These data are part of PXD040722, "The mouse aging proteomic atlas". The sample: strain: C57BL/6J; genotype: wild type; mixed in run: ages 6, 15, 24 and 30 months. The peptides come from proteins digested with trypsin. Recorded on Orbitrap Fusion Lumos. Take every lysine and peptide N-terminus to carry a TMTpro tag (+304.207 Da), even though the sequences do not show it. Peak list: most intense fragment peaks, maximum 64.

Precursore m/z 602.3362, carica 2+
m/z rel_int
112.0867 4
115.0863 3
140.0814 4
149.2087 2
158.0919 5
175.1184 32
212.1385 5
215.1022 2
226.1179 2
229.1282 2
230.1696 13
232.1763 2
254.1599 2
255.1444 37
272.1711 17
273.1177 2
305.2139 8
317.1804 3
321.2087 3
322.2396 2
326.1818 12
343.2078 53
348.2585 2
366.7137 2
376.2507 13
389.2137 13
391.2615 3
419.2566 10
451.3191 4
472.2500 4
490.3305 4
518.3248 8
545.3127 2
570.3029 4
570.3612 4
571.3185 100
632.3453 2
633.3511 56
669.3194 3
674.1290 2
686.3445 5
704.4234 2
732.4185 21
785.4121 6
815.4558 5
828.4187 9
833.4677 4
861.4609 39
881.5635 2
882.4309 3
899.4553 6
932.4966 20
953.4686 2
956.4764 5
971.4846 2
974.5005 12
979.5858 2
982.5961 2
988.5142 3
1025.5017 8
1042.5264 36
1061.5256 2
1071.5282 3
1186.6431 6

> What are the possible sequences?
TSAPAEAPR
Confidence: 0.90

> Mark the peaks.
y3	343.2078
b6	861.4609
y2-NH3	255.1444
y1	175.1184
b5	732.4185
b7	932.4966
y2	272.1711
y3-NH3	326.1818
cleaved tag	305.2139
y1-NH3	158.0919
a6	833.4677
y4	472.2500
imm(R-NH3)	112.0867
y2-H2O	254.1599
a5	704.4234

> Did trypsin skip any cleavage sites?
None were missed.

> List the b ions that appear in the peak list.
b5, b6 and b7.